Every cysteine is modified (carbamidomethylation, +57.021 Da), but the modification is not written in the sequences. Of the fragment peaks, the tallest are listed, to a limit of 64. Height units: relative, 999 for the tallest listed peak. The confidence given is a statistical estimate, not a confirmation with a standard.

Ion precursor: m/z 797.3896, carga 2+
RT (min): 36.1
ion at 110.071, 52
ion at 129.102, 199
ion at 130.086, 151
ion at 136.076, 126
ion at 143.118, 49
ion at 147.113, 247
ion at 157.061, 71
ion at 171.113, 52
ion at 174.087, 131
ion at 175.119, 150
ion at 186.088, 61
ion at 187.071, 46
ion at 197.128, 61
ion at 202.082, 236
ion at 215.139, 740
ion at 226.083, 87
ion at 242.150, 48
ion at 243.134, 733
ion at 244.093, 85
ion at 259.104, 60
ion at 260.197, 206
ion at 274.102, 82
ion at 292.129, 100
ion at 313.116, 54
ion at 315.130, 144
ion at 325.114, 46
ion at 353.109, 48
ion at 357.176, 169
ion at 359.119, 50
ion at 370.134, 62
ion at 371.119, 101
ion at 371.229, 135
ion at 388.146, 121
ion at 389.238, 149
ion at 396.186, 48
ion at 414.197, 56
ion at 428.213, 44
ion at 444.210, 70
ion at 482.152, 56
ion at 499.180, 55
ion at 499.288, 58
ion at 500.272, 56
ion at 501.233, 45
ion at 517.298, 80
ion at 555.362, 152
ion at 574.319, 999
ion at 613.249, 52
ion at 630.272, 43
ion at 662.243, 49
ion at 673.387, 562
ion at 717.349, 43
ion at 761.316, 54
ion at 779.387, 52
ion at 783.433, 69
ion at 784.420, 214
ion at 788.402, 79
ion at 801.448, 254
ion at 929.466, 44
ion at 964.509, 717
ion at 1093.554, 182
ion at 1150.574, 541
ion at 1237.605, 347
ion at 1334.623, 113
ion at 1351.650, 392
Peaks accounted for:
147.113	y1 +K
260.197	y2 +I
389.238	y3 +E
517.298	y4 +Q
574.319	y5 +G
673.387	y6 +V
801.448	y7 +Q
964.509	y8 +Y
1093.554	y9 +E
1150.574	y10 +G
1237.605	y11 +S
1351.650	y12 +N
243.134	b2 +LE
357.176	b3 +N
444.210	b4 +S
501.233	b5 +G
630.272	b6 +E
129.102	y1-H2O
130.086	y1-NH3
371.229	y3-H2O
499.288	y4-H2O
500.272	y4-NH3
783.433	y7-H2O
784.420	y7-NH3
1334.623	y12-NH3
613.249	b6-NH3
215.139	a2
174.087	internal NS-CO
186.088	internal GQ
187.071	internal GE
202.082	internal NS
226.083	internal EN-H2O
244.093	internal EN
259.104	internal NSG
274.102	internal SGE
292.129	internal YQ
315.130	internal GQE
388.146	internal ENSG
414.197	internal VGQE
428.213	internal GQEI
136.076	imm Y
Sequence: LENSGEYQVGQEIK (near certain)
Monoisotopic mass: 1592.7682 Da
Mass error: -2.2 ppm
Bond coverage: 12 of 13
Protein match: Large ribosomal subunit protein uL3 (rplC, Q2RFP7)
Taxon: Moorella thermoacetica
Residues the ladder does not order: L1-E2

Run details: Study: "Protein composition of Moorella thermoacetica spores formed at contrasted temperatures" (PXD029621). Species of origin: Moorella thermoacetica ATCC 39073. Recorded for this sample: strain: ATCC 39073; material: spores; treatment: sporulation at 55 °C; medium: meat liver agar; extract: total spore protein extract. Cleaved with trypsin. Setup: Exactive Plus, HCD.